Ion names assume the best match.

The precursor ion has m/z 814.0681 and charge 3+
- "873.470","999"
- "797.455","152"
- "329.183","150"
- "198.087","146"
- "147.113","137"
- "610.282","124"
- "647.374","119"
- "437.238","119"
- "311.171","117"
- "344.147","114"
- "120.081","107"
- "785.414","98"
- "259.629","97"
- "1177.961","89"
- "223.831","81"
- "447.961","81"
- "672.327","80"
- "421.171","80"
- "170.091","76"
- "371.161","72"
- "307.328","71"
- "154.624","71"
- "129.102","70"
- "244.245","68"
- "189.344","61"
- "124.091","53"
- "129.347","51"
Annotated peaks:
- 147.113: y1
- 647.374: y7
- 873.470: y9
- 437.238: y9^2+
- 329.183: b3
- 672.327: b6
- 785.414: b7
- 129.102: y1-H2O
- 311.171: b3-H2O
- 344.147: internal IDD
- 421.171: internal YQE
- 120.081: F immonium
Call: LSQIDDLYQEFNTPEGASSVVK
Chance of being right: 90%
Molecular formula: C107H166N26O39
Monoisotopic mass: 2439.1805 Da
Mass error: +0.8 ppm
Intensity explained: 63%
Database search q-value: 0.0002
Order taken from the database: L1-Q3, I4-D6, Y8-T13, P14-E15, G16-V21

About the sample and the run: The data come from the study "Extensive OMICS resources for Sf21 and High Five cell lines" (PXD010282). The study's record names Spodoptera frugiperda and Trichoplusia ni. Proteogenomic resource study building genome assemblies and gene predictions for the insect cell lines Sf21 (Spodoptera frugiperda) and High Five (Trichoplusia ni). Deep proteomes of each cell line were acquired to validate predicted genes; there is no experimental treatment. The sample: strain: High Five; material: cells; extract: tryptic peptides, high pH reversed-phase prefractionated; method: MaxQuant Andromeda peak list, HCD FTMS. Proteins were proteolysed with trypsin. Fragments with a clear isotope pattern were recalculated as singly charged ions.